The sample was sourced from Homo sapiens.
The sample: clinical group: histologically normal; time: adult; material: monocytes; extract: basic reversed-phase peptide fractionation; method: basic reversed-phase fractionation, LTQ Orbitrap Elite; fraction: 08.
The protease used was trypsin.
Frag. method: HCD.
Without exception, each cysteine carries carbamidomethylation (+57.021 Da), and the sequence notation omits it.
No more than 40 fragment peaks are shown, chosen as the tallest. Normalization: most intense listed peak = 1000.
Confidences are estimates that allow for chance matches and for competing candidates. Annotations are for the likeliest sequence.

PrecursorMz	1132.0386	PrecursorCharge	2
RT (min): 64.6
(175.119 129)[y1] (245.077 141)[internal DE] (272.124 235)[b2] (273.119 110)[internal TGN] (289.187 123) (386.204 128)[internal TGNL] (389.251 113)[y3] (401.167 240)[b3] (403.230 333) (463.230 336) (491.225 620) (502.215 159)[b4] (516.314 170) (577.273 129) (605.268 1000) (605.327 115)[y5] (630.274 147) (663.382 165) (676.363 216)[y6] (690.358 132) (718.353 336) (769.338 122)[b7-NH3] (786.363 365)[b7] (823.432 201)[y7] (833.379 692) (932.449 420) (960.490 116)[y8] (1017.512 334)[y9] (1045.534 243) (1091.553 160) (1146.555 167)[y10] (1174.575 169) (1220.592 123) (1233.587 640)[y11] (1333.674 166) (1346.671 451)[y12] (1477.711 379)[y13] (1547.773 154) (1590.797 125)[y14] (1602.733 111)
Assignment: (carb)-LDETGNLMISEGHFASETIR (prob. 99%)
Modifications: carbamylation on the N-terminus | Chemical formula: C95H151N27O35S | Monoisotopic mass: 2262.0587 Da | Precursor error: +1.8 ppm | Intensity explained: 44% | Bonds covered: 15 of 19 | Source protein: Spectrin alpha chain, non-erythrocytic 1 (SPTAN1, Q13813) | Protein positions: 102-121 | Organism: Homo sapiens | Observed mass: 2262.063 Da